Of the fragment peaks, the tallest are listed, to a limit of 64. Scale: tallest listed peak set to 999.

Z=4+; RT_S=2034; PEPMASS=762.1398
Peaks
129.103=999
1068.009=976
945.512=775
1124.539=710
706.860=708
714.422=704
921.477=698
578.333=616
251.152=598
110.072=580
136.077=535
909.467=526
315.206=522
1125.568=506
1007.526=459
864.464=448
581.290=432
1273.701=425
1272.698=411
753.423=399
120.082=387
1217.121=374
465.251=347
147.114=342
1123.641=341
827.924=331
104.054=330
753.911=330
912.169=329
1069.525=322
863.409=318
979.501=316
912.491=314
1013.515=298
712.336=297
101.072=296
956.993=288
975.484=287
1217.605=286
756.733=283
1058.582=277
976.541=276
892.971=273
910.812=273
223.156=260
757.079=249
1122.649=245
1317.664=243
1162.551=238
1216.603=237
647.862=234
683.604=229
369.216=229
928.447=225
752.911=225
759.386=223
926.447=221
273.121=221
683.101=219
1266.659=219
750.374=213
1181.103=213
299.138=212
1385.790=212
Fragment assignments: 706.860 is y13++; 827.924 is y15++; 909.467 is y16++; 1068.009 is y19++; 712.336 is y19+++; 1124.539 is y20++; 1181.103 is y21++; 1216.603 is y22++; 864.464 is y8-H2O; 299.138 is b4-H2O; 101.072 is a2; 369.216 is int(PTVA); 104.054 is immonium M; 110.072 is immonium H; 136.077 is immonium Y
Call: AGTSPTVAILGEMYELGEESKSGHNRVGR, probability 0.60

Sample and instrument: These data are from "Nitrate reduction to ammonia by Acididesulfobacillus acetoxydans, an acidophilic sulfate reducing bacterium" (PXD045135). The sample was sourced from Acididesulfobacillus acetoxydans. Acididesulfobacillus acetoxydans, an acidophilic sulfate reducer, was grown with nitrate or sulfate as electron acceptor to find enzymes of dissimilatory nitrate reduction to ammonium. Comparative proteomics of four biological replicates per condition was performed. Experimental condition: strain: DSM 29876; material: cells; medium: anoxic basal medium with glycerol and yeast extract; time: mid-exponential phase; treatment: nitrate as electron acceptor (20 mM nitrate). The digestion used trypsin. Instrument: Orbitrap Exploris 480, HCD.